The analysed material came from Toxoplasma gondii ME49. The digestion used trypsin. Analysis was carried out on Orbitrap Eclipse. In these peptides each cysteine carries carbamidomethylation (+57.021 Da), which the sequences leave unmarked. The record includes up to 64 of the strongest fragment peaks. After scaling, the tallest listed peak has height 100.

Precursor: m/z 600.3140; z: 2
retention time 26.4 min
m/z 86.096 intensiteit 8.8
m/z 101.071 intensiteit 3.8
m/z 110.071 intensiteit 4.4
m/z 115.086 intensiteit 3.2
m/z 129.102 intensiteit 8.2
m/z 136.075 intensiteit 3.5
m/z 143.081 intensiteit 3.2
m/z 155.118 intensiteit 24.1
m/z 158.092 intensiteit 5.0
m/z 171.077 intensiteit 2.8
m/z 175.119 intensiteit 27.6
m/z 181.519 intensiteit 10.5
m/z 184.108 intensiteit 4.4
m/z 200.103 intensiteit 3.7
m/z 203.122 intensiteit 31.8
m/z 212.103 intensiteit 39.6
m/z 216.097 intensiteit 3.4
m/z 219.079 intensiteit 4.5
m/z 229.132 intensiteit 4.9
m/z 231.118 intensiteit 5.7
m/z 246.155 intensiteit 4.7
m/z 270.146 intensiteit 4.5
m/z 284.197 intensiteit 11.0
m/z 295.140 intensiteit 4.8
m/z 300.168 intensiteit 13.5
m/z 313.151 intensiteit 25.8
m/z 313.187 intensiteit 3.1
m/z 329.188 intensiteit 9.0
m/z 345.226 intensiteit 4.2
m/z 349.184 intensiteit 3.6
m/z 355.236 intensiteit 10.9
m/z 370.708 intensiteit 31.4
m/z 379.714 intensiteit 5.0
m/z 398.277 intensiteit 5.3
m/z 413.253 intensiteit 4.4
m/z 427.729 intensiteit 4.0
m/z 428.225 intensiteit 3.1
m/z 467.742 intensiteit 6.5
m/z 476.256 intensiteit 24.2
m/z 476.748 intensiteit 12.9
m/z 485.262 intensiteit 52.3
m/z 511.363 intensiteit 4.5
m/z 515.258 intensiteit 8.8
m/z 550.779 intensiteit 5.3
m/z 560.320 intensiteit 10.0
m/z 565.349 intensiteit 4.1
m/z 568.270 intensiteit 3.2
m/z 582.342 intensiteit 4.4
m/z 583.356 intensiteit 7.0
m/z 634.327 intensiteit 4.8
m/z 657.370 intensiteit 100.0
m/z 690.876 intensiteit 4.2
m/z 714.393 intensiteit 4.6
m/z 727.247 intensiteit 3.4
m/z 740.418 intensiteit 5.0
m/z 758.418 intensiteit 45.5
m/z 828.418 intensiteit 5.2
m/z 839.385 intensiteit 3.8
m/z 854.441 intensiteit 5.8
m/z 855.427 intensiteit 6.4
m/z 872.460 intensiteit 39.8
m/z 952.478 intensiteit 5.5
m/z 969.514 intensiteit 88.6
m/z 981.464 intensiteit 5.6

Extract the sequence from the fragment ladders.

The neutral mass of the precursor (m/z 600.3140, 2+) is 1198.613 Da.

y series read C-terminus first; origin at water plus a proton (19.018):
y1 175.119: +156.101 = R
y2 246.155: +71.036 = A
y3 345.226: +99.071 = V
y5 560.320: +215.094 = maybe N + T, or Q + S; order not shown
y6 657.370: +97.050 = P
y7 758.418: +101.048 = T
y8 872.460: +114.042 = N
y9 969.514: +97.054 = P
Taking the last y ion from MH+ leaves 230.11 = maybe E + T, or M + V; order not shown

So far the sequence reads [gap 230.11]PNTP[gap 215.094]VAR, with masses in place of the unread parts.

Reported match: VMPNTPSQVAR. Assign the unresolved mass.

The gap of 230.11 is VM, calculated 230.109.
The gap of 215.094 is SQ, calculated 215.091.
Its calculated mass is 1198.613 Da, and the precursor gives 1198.613.

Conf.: 0.99
Fragment assignments: y(1) = 175.119 | y(2) = 246.155 | y(3) = 345.226 | y(5) = 560.320 | y(6) = 657.370 | y(6)++ = 329.188 | y(7) = 758.418 | y(7)++ = 379.714 | y(8) = 872.460 | y(9) = 969.514 | y(9)++ = 485.262 | y(10)++ = 550.779 | b(2) = 231.118 | y(1)-NH3 = 158.092 | y(2)-NH3 = 229.132 | y(7)-H2O++ = 370.708 | y(8)-H2O = 854.441 | y(8)-NH3 = 855.427 | y(8)-H2O++ = 427.729 | y(8)-NH3++ = 428.225 | y(9)-NH3 = 952.478 | y(9)-H2O++ = 476.256 | y(9)-NH3++ = 476.748 | a(2) = 203.122 | int. PN-CO = 184.108 | int. PN = 212.103 | int. NT = 216.097 | int. PNT-H2O = 295.140 | int. PNT = 313.151 | immonium Q = 101.071